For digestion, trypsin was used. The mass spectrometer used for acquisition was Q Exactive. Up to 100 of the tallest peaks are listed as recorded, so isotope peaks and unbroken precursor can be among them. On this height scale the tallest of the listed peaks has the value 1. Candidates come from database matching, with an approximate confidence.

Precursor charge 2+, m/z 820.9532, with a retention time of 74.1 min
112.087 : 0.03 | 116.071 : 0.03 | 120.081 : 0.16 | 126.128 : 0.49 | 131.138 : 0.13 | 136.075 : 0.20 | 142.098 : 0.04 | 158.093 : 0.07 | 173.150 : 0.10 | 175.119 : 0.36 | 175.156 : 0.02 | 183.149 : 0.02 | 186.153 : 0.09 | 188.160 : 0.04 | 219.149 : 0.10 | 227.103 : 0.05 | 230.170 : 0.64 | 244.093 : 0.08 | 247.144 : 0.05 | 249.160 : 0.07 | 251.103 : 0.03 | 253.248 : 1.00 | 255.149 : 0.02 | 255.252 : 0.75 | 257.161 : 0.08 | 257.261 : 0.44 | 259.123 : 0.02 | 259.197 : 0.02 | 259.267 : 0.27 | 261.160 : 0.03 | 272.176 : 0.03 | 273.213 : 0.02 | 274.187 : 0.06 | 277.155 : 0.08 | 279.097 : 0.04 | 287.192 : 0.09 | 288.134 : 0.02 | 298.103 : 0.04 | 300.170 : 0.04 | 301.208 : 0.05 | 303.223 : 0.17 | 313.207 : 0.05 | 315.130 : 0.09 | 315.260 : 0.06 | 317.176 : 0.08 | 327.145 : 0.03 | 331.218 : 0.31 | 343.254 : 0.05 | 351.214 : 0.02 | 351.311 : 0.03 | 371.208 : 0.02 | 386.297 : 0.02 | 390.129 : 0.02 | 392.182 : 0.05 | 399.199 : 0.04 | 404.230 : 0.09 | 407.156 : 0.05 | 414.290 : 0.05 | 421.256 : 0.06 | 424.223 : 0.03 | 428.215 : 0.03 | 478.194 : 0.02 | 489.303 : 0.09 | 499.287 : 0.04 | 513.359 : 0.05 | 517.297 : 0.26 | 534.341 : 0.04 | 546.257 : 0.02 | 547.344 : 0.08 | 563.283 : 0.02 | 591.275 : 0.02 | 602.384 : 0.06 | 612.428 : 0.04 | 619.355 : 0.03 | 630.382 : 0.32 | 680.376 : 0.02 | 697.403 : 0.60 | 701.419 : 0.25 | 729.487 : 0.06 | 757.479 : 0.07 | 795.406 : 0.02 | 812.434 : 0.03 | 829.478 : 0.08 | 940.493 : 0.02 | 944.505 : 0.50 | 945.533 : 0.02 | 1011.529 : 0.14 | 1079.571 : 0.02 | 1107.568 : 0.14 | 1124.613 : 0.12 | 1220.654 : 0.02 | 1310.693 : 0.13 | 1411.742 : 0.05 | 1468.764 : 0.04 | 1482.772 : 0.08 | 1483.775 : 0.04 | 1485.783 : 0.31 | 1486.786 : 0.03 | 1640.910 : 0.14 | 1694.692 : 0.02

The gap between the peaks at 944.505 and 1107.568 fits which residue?
Measured gap 163.063 versus residue mass 163.063: a match to tyrosine (Y).

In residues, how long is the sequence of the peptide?
It has 11 residues.

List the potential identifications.
* (tmt)-TWLAQDYLFVR | confident

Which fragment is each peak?
175.119  y1
274.187  y2
421.256  y3
534.341  y4
697.403  y5
812.434  y6
940.493  y7
1011.529  y8
1124.613  y9
1310.693  y10
331.218  b1
517.297  b2
630.382  b3
701.419  b4
829.478  b5
944.505  b6
1107.568  b7
1220.654  b8
158.093  y1-NH3
257.161  y2-NH3
404.230  y3-NH3
680.376  y5-NH3
795.406  y6-NH3
499.287  b2-H2O
303.223  a1
489.303  a2
602.384  a3
1079.571  a7
1640.910  precursor
219.149  internal FV-CO
244.093  internal QD
247.144  internal FV
249.160  internal YL-CO
251.103  internal DY-CO
261.160  internal LF
272.176  internal WL-CO
277.155  internal YL
279.097  internal DY
300.170  internal WL
315.130  internal AQD
371.208  internal WLA
392.182  internal DYL
407.156  internal QDY
424.223  internal YLF
428.215  internal LAQD
478.194  internal AQDY
112.087  immonium R-NH3
120.081  immonium F
136.075  immonium Y
230.170  intact tag
126.128  reporter ion
131.138  reporter ion

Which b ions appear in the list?
b1, b2, b3, b4, b5, b6, b7 and b8.

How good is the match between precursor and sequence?
That is an error of -0.4 ppm, since the calculated m/z is 820.9535.

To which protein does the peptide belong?
aminopyrimidine aminohydrolase (KIW84_040875, A0A9D4X6Q6, Pisum sativum), residues 48 to 58; number of other genes with the same peptide: 1.

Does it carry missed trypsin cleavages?
No missed cleavages.